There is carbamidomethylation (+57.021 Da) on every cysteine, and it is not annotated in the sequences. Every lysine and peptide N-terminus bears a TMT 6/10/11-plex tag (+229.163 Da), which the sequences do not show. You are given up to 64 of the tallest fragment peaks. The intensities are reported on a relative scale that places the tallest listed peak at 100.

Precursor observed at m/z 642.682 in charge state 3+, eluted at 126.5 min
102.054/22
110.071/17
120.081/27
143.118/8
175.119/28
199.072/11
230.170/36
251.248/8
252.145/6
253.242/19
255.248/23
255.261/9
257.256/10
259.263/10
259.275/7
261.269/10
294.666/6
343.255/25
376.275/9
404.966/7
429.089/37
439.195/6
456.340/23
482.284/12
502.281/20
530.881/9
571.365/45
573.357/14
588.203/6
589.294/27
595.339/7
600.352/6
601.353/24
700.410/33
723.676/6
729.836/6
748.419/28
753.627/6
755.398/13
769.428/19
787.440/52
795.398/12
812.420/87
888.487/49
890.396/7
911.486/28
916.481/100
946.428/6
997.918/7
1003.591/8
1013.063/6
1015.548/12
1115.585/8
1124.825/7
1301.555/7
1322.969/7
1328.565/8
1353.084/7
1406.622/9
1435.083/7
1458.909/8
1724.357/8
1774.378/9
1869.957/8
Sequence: IIDESEVVGLCGLHR 0.55 or LIDESEVVGLCGLHR 0.40
I/L variants: identical fragment masses.
Ions assigned under the best match: 102.054 imm. E | 110.071 imm. H | 175.119 y1 | 230.170 cleaved tag | 343.255 b1 | 456.340 b2 | 482.284 y4 | 571.365 b3 | 700.410 b4 | 755.398 y6 | 769.428 b5-18 | 787.440 b5 | 795.398 y7-17 | 812.420 y7 | 888.487 a6 | 911.486 y8 | 916.481 b6 | 1015.548 b7

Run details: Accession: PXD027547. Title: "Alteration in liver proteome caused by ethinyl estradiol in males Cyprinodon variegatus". The biological material was derived from Cyprinodon variegatus. Conditions of this sample: run type: fraction series; material: liver; sex: male; TMT mix: 5 ethinyl estradiol 100 ng/L pools and 5 solvent control (DMSO) pools; time: 7 days exposure. Protein cleavage by trypsin. The experiment used LTQ Orbitrap Elite as its mass spectrometer.